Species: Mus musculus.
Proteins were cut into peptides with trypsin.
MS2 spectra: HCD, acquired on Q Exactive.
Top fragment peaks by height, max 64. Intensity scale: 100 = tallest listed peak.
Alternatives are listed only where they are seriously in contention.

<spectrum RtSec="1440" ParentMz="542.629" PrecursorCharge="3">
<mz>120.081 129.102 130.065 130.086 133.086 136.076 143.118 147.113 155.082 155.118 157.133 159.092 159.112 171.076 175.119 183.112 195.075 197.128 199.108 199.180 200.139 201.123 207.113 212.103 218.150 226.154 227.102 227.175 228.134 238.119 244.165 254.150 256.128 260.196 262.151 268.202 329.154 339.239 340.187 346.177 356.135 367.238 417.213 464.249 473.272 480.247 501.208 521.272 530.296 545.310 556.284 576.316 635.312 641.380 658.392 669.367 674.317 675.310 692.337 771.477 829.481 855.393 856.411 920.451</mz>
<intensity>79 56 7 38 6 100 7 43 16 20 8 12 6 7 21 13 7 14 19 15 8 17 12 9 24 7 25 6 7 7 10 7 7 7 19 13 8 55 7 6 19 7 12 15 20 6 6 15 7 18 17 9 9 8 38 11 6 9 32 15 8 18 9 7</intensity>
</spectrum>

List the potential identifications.
KPFTAILYGNGPGYK (0.99)

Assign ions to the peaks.
136.076 imm(Y)
120.081 imm(F)
129.102 y1-H2O
147.113 y1
130.086 y1-NH3
658.392 b6
692.337 y7
545.310 b5
855.393 y8
155.082 int. GP
771.477 b7
199.180 int. IL-CO
464.249 y4
521.272 y5
417.213 int. PFTA
675.310 y7-NH3
635.312 y6
212.103 int. GPG
226.154 b2
530.296 int. PFTAI
346.177 int. PFT
227.175 int. IL

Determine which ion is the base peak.
The peak at m/z 136.076 comes from imm(Y), that is, the immonium ion of tyrosine.

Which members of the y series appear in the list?
y1, y4, y5, y6, y7 and y8.